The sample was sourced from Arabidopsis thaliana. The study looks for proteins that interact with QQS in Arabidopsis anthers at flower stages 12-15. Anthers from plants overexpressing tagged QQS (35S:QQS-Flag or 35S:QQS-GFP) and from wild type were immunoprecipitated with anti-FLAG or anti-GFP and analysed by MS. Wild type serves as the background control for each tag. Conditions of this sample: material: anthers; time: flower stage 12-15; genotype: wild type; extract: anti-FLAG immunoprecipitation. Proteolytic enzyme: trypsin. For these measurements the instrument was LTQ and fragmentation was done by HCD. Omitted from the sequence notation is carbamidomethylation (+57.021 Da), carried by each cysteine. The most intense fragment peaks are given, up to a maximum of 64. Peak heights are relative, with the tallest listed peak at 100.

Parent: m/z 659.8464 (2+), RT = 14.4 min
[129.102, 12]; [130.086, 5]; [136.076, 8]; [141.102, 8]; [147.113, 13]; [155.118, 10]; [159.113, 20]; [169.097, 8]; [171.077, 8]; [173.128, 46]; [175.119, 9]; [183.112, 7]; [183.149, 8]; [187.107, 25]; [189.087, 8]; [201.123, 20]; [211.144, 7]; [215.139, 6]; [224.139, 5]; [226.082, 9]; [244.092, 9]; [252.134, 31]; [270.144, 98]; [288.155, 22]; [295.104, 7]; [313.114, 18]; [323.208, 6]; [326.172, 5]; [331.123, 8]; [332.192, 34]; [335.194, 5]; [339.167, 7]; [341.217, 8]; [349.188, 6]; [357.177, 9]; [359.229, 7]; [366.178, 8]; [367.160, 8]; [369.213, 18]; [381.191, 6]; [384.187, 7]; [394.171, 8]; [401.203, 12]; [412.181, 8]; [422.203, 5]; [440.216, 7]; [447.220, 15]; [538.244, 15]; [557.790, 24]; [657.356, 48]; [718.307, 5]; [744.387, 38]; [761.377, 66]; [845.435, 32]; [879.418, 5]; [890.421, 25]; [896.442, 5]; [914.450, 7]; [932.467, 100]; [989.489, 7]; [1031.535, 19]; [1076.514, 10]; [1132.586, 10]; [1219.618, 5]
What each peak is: y9 (932.47), b3-H2O (270.14), y6 (657.36), int. TV-CO (173.13), y7 (744.39), y3 (332.19), y8 (845.44), b2 (187.11), y11-H2O++ (557.79), b3 (288.16), a2 (159.11), int. TV (201.12), y10 (1031.54), b4-H2O (369.21), y4 (447.22), y1 (147.11), y1-H2O (129.10), y11 (1132.59), b2-H2O (169.10), int. ST-H2O (171.08), int. ST (189.09), int. PI-CO (183.15), int. PI (211.14), int. TV-H2O (183.11), y9-H2O (914.45), y12 (1219.62), y1-NH3 (130.09), int. PID (326.17)
Top hit: VSTVSTSPIDGQK [99%]
Molecular formula: C55H95N15O22 | Calculated monoisotopic mass: 1317.6776 Da | Precursor mass error: +0.5 ppm | Explained intensity: 63% | Bond coverage: 10 of 12